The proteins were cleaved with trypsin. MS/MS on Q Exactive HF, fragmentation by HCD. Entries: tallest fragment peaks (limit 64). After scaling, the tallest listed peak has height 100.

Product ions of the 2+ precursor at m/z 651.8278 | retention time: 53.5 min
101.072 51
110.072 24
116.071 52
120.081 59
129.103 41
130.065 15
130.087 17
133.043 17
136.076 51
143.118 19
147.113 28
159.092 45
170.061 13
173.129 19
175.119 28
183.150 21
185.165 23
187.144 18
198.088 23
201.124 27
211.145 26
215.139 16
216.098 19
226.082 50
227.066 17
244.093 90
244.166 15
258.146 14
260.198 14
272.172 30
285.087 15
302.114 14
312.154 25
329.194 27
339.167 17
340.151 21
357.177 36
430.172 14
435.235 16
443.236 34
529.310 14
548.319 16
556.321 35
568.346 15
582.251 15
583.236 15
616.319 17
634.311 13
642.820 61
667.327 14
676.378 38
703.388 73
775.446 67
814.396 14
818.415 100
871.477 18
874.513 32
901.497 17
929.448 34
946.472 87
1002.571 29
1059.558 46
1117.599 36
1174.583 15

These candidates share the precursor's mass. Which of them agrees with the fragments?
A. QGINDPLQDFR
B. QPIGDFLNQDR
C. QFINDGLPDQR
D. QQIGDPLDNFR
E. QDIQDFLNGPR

E. For the b and y ions, the match counts are 2 for A, 2 for B, 2 for C, 2 for D and 12 for E.

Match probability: 0.99
Matched peaks:
m/z 101.072: a1
m/z 120.081: immonium F
m/z 175.119: y1
m/z 216.098: a2
m/z 226.082: b2-H2O
m/z 227.066: b2-NH3
m/z 244.093: b2
m/z 272.172: y2
m/z 329.194: y3
m/z 339.167: b3-H2O
m/z 340.151: b3-NH3
m/z 357.177: b3
m/z 443.236: y4
m/z 556.321: y5
m/z 582.251: b5-H2O
m/z 583.236: b5-NH3
m/z 642.820: precursor-H2O++
m/z 703.388: y6
m/z 818.415: y7
m/z 929.448: y8-NH3
m/z 946.472: y8
m/z 1059.558: y9
m/z 1174.583: y10